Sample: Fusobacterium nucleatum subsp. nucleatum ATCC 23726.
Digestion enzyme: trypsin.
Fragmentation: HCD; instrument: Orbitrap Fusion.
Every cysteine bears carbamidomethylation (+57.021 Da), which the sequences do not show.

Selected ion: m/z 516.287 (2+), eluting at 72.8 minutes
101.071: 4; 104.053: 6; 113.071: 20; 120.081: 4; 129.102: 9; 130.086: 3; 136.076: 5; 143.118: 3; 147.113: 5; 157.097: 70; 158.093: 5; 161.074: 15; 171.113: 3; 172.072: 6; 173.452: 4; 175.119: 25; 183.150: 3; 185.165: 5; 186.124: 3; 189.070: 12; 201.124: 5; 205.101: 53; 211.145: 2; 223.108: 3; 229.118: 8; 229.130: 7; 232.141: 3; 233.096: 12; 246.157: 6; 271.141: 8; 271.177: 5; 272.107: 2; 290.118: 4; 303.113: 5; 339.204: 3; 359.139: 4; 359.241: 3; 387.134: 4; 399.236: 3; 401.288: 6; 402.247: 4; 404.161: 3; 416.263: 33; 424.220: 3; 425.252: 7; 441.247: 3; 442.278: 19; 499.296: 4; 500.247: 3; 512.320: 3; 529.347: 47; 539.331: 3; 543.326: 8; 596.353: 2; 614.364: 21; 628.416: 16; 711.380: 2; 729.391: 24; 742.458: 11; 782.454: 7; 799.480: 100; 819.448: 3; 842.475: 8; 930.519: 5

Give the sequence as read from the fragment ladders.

The precursor ion (m/z 516.287, charge 2+) has a neutral mass of 1030.559 Da.

y series, read from the C-terminus, starting from water plus a proton (19.018):
y1 175.119: +156.101 = R
y2 246.157: +71.038 = A
y3 359.241: +113.084 = L/I
y4 416.263: +57.022 = G
y5 529.347: +113.084 = L/I
y6 628.416: +99.069 = V
y7 742.458: +114.042 = N
y8 799.480: +57.022 = G
y9 930.519: +131.039 = M
MH+ exceeds the last y ion by 101.05, corresponding to T

From the N-terminus, the b series, with one proton (1.007) as its origin:
b2 233.096: +232.089 = maybe M + T; order not shown
b3 290.118: +57.022 = G
b4 404.161: +114.043 = N

The peptide in the match is TMGNVLGIAR, at 1030.559 Da by calculation. The masses do not tell L from I, so that choice is not read from the ladders.

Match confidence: 99%
Fragment annotation: 104.053 -> immonium M, 143.118 -> internal-LG-CO, 158.093 -> y1-NH3, 171.113 -> internal-LG, 172.072 -> internal-GN, 175.119 -> y1, 205.101 -> a2, 229.130 -> y2-NH3, 233.096 -> b2, 246.157 -> y2, 271.141 -> internal-GNV, 272.107 -> b3-H2O, 290.118 -> b3, 303.113 -> internal-MGN, 359.241 -> y3, 387.134 -> b4-NH3, 399.236 -> y4-NH3, 404.161 -> b4, 416.263 -> y4, 512.320 -> y5-NH3, 529.347 -> y5, 628.416 -> y6, 742.458 -> y7, 782.454 -> y8-NH3, 799.480 -> y8, 930.519 -> y9
Probable second peptide in the scan: GMLDATPLGR, 2+, precursor 515.77. Ions: 189.070 -> b2, 232.141 -> y2, 442.278 -> y4, 543.326 -> y5, 614.364 -> y6, 729.391 -> y7, 842.475 -> y8